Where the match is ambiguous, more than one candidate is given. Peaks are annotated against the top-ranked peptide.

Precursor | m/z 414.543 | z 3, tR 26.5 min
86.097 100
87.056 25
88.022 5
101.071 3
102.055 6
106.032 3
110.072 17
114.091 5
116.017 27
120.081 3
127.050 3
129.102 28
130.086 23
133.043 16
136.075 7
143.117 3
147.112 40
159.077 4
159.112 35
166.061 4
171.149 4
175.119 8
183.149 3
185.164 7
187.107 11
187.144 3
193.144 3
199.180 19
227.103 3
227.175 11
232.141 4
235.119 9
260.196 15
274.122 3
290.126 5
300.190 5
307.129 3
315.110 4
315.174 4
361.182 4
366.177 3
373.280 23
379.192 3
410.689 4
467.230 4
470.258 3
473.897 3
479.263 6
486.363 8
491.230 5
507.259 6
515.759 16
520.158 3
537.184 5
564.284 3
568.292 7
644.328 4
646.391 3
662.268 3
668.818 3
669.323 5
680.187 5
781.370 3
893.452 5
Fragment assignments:
y1 +K 147.11
y2 +I 260.20
y3 +L 373.28
y3(2+) 187.14
y4 +I 486.36
y5 +C[Carbamidomethyl] 646.39
y7 +SC[Carbamidomethyl] 893.45
y8(2+) +H 515.76
y9(2+) +P 564.28
y1-18 129.10
y1-17 130.09
a1 87.06
internal IL-28 199.18
internal IL 227.18
internal PH 235.12
internal C[Carbamidomethyl]I 274.12
Imm-L/I 86.10
Imm-H 110.07
Imm-C(cam) 133.04
Peptide: NPHSC[Carbamidomethyl]C[Carbamidomethyl]ILIK
Confidence in the match: 99%
Next best: none found
Formula: C52H88N16O15S2
Calculated monoisotopic mass: 1240.6056 Da
Share of listed intensity explained: 59%
Bonds covered: 8 of 9
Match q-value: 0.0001
Taxon: Toxoplasma gondii
Observed mass: 1240.607 Da
Order taken from the database: S4-C5

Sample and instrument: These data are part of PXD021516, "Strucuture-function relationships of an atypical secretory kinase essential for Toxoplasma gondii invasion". Origin (species): Toxoplasma gondii GT1. Proteins were subjected to digestion with trypsin. Tandem mass spectra were obtained on Q Exactive Plus.